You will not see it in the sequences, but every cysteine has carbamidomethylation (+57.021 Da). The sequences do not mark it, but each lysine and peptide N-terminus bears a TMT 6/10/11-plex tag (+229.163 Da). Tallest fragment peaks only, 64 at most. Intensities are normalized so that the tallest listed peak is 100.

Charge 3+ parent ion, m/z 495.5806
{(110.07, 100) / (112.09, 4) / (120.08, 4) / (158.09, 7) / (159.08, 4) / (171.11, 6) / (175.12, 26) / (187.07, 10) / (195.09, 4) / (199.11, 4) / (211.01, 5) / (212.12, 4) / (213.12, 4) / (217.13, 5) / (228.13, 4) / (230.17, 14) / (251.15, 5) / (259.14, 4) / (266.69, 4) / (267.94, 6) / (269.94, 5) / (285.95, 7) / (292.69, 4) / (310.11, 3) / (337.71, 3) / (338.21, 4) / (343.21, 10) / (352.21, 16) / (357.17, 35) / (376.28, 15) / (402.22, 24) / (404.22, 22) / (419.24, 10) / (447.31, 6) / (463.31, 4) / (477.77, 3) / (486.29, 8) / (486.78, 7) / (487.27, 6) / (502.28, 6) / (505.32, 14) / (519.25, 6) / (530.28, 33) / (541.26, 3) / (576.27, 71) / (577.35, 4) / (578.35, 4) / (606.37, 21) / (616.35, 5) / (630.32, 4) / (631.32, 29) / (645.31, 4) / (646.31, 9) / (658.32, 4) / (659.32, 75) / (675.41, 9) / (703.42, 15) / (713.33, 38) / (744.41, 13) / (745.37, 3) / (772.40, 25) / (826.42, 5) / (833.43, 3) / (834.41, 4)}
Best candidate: GDQELHGDQTR
Chance of being right: 99%
Modified residues: only the fixed ones | Calculated monoisotopic mass: 1483.7218 Da | Cleavages seen: 8 of 10 | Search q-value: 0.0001 | Organism: Mus musculus | Precursor neutral mass: 1483.720 Da | Order not fixed by the main ion series: G1-D2, Q9-T10
Peak identities:
110.07  immonium H
112.09  immonium R-NH3
158.09  y1-NH3+
175.12  y1+
195.09  internal HG
230.17  cleaved tag
251.15  internal LH
259.14  y2-NH3+
310.11  internal HGD
357.17  y6++
402.22  b2+
404.22  y3+
502.28  a3+
519.25  y4+
530.28  b3+
541.26  b8++
576.27  y5+
631.32  a4+
659.32  b4+
713.33  y6+
744.41  a5+
772.40  b5+
826.42  y7+

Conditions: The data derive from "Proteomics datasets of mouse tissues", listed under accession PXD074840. The sample was sourced from Mus musculus. Conditions of this sample: strain: C57BL/6N; sex: male and female mixed in TMT set. The sample was digested using trypsin. The peptide ions were fragmented by HCD; the mass spectrometer was Orbitrap Exploris 240.